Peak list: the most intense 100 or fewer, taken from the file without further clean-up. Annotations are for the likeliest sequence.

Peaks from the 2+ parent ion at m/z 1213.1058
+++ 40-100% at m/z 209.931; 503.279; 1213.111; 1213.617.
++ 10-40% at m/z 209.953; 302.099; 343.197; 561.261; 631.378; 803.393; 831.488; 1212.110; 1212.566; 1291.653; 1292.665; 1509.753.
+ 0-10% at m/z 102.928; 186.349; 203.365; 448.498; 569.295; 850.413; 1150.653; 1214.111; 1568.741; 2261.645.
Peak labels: 503.28 (y5); 631.38 (y6); 831.49 (y8); 1150.65 (y11); 1509.75 (y14); 561.26 (b5); 803.39 (b7); 1213.11 (precursor^2+); 302.10 (int(EDG)); 1213.62 (precursor^2+ iso1); 1214.11 (precursor^2+ iso2)
Candidate: FLDGQLELDEDGYVVTKPGTTK
Match probability: 90%
PTMs: none
Monoisotopic mass: 2424.2060 Da
Precursor error: -3.7 ppm
Matched intensity: 59%
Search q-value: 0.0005
Neutral mass: 2424.197 Da

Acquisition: Species sampled: Arabidopsis thaliana. Recorded for this sample: strain: Columbia-0; genotype: wild type. Enzyme used for proteolysis: trypsin. Fragment spectra were generated by HCD and measured on Q Exactive HF.